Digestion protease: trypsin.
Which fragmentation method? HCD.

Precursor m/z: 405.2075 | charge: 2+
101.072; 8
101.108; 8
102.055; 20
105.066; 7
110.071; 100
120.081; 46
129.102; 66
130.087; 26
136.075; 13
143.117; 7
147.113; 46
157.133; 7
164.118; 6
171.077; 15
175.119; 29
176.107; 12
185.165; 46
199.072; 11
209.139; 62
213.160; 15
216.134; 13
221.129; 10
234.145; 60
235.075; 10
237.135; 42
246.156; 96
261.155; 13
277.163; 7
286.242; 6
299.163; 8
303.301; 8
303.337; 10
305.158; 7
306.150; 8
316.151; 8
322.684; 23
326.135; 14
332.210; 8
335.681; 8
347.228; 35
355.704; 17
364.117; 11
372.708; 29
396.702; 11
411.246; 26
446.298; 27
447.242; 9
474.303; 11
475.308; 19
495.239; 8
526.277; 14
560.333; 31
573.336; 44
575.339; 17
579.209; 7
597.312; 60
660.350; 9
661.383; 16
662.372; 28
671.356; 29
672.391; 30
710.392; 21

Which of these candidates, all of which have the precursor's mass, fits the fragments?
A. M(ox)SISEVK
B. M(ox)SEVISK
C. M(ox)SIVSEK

B.

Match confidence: near certain, 99%
What each peak is: y1 (147.11), y2 (234.15), y3 (347.23), y4 (446.30), y5 (575.34), y6 (662.37), b2 (235.08), b3 (364.12), y1-H2O (129.10), y1-NH3 (130.09), y2-H2O (216.13), y6-H2O++ (322.68), b2-CH4SO (171.08), int SEV (316.15), immonium K (101.11), immonium E (102.06)
Probably mixed in: VIADHVR [z=2] - y1 (175.12), b2 (213.16), y3 (411.25), y4 (526.28), y5 (597.31), y6 (710.39)